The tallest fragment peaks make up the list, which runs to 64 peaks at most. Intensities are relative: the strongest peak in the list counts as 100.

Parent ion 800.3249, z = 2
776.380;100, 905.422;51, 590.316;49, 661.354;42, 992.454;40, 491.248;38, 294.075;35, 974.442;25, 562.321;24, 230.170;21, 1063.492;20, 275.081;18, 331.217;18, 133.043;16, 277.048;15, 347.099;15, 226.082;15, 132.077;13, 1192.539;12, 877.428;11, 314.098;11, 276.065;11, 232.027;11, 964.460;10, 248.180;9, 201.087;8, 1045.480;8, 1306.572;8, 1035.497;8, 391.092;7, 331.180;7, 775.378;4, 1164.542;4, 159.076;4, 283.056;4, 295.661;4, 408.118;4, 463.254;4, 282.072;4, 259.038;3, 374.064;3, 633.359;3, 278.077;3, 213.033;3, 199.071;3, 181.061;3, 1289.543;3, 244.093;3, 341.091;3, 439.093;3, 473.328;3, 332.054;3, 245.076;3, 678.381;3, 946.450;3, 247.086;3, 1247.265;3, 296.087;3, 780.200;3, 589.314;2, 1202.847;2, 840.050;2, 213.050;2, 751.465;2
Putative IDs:
- [+229.1629]-TC[+57.0215]VADESAENC[+57.0215]D (confidence 0.99)
Modified residues: a TMT 6/10/11-plex tag on the N-terminus, carbamidomethylation on C2 and carbamidomethylation on C11 | Elemental formula: C58[13C]4H99N16[15N]O28S2 | Theoretical neutral mass: 1598.6391 Da | Mass error: -2.4 ppm | Share of listed intensity explained: 80% | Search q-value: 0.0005 | From protein: Albumin (ALB, P02768) | Position in protein: 76-87 | Taxon: Homo sapiens | Neutral mass: 1598.635 Da | Specificity: one end was not made by the enzyme | Order not shown by the fragments: C11-D12
What each peak is:
- 294.075: y2
- 408.118: y3
- 331.217: b1
- 491.248: b2
- 590.316: b3
- 661.354: b4
- 776.380: b5
- 905.422: b6
- 992.454: b7
- 1063.492: b8
- 1192.539: b9
- 1306.572: b10
- 276.065: y2-H2O
- 391.092: y3-NH3
- 974.442: b7-H2O
- 1045.480: b8-H2O
- 1289.543: b10-NH3
- 463.254: a2
- 562.321: a3
- 633.359: a4
- 877.428: a6
- 964.460: a7
- 1035.497: a8
- 1164.542: a9
- 159.076: internal-SA
- 201.087: internal-AE
- 226.082: internal-EN-H2O
- 244.093: internal-EN
- 245.076: internal-DE
- 247.086: internal-NC[+57.0215]-CO
- 275.081: internal-NC[+57.0215]
- 133.043: imm(C(cam))
- 230.170: cleaved tag

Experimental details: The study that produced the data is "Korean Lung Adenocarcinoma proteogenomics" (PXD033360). Sample species: Homo sapiens. Experimental condition: material: lung tissue; clinical group: never-smoker lung adenocarcinoma without EGFR or ALK alteration; extract: tryptic peptides, high-pH reversed-phase fraction, global proteome; fraction: 8. The digestion used trypsin. Acquisition: HCD on Q Exactive.